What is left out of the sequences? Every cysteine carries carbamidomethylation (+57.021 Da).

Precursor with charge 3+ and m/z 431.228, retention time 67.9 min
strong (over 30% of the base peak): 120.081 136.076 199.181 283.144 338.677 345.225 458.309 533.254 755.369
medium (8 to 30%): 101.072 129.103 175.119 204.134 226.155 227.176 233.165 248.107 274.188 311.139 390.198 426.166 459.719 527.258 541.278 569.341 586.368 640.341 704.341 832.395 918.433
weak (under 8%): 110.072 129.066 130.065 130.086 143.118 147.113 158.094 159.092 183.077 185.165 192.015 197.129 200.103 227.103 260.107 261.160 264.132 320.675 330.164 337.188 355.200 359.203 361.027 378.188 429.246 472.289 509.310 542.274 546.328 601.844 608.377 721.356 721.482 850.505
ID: LIFYDIHGEGK
Posterior probability: 99%
Formula: C61H90N14O17; Explained intensity: 58%; Backbone bonds with an ion: 8 of 10; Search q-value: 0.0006; Species: Pristionchus pacificus; Residues whose order the peaks leave open: G8-E9
What each peak is:
* 110.07 = imm H
* 120.08 = imm F
* 129.10 = y1-H2O
* 130.09 = y1-NH3
* 136.08 = imm Y
* 147.11 = y1
* 199.18 = a2
* 204.13 = y2
* 227.18 = b2
* 233.17 = IF-CO internal
* 261.16 = IF internal
* 264.13 = y5++
* 283.14 = FY-CO internal
* 311.14 = FY internal
* 320.68 = y6++
* 378.19 = y7++
* 390.20 = y4
* 426.17 = FYD internal
* 459.72 = y8++
* 527.26 = y5
* 533.25 = y9++
* 640.34 = y6
* 755.37 = y7
* 918.43 = y8
Probable second peptide in the scan: KPEWYQIAVR [z=3] - y1 175.12, b2 226.16, y2 274.19, y3 345.23, b3 355.20, y4 458.31, b4 541.28, y5 586.37, b5 704.34, b6 832.40

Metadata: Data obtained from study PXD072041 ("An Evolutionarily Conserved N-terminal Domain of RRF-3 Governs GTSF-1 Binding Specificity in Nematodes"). Species in the dataset: Caenorhabditis briggsae and Pristionchus pacificus. Gravid adult lysate immunoprecipitation; short SDS-PAGE run, in-gel trypsin digestion, StageTip desalting; nano-LC C18 94 min gradient on Q Exactive Plus, top 10 data-dependent acquisition, label-free quantification with MaxQuant. Sample details: material: whole animals (gravid adults); genotype: wild type; treatment: IgG control (rabbit IgG); time: adult; extract: immunoprecipitation. Peptides were produced with trypsin as the protease. The instrument was Q Exactive Plus, and the fragmentation method was HCD.